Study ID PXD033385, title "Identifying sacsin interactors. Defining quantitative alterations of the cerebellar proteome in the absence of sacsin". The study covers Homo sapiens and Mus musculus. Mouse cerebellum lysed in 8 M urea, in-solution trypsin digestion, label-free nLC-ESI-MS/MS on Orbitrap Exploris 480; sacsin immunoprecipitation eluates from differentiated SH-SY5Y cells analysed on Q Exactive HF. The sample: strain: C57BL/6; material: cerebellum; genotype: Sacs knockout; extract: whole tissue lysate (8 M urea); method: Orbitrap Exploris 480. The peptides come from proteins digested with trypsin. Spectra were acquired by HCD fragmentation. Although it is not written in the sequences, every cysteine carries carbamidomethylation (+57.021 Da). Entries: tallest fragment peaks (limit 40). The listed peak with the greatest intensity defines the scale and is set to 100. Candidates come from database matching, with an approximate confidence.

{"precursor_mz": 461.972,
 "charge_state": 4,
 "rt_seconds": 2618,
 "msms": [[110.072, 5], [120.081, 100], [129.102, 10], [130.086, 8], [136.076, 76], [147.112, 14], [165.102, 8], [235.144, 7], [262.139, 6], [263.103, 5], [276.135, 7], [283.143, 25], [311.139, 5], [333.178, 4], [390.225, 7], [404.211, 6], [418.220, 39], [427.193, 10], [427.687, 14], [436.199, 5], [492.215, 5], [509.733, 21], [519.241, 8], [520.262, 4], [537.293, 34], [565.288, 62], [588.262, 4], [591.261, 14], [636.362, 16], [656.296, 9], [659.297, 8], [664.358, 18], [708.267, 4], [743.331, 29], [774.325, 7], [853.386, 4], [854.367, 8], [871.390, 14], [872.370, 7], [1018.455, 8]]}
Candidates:
#1 RGFGFVYFQSHDAADK (prob. 0.99)
Molecular formula: C85H117N23O24
Intensity explained: 91%
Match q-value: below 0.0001
Source protein: Heterogeneous nuclear ribonucleoprotein A0 (Hnrnpa0, Q9CX86)
Position in protein: 139-154
Protein's organism: Mus musculus
Residues whose order the peaks leave open: R1-G4
Identified fragments:
- 110.072: immonium H
- 120.081: immonium F
- 129.102: y1-H2O
- 130.086: y1-NH3
- 136.076: immonium Y
- 147.112: y1
- 262.139: y2
- 276.135: internal-FQ
- 283.143: b5++
- 311.139: internal-YF
- 333.178: y3
- 390.225: a4
- 404.211: y4
- 418.220: b4
- 427.193: y8-H2O++
- 427.687: y8-NH3++
- 436.199: y8++
- 509.733: y9++
- 519.241: y5
- 537.293: a5
- 565.288: b5
- 591.261: y10++
- 636.362: a6
- 656.296: y6
- 664.358: b6
- 743.331: y7
- 853.386: y8-H2O
- 854.367: y8-NH3
- 871.390: y8
- 1018.455: y9